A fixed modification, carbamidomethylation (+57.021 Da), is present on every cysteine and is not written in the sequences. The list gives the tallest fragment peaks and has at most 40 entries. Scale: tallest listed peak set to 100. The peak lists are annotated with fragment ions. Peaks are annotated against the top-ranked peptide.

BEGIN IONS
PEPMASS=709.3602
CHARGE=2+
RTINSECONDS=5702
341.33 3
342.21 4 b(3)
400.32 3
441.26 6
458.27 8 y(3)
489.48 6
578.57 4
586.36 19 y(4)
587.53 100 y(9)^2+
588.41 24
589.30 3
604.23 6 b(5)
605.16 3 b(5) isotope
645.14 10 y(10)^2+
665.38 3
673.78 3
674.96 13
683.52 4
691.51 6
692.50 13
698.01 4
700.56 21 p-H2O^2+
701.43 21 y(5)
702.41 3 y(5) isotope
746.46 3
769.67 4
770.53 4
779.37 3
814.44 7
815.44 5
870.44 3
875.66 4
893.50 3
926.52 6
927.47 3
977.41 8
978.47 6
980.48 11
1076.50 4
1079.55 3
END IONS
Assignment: (ac)-SDPVYLDKPWR [firm]
PTMs: acetylation on the N-terminus | Molecular formula: C66H96N16O19 | Calculated mass: 1416.7038 Da | Precursor error: +1.5 ppm | Share of listed intensity explained: 53% | Bonds covered: 7 of 10 | Source protein: Interferon-induced protein 44-like protein (A0A8W8LZ42) | Residues: 2-12 | Species: Magallana gigas | Stretches of unproven order: V4-Y5, P9-R11

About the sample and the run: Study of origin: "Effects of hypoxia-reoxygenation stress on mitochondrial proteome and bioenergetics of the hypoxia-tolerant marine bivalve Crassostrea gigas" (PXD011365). Sample origin: Magallana gigas. Sample details: material: gill mitochondria; extract: phosphoprotein-enriched mitochondrial proteins. Proteins were proteolysed with trypsin. The fragments were produced by CID. Low-resolution MS/MS; allow 0.5 m/z on fragment masses.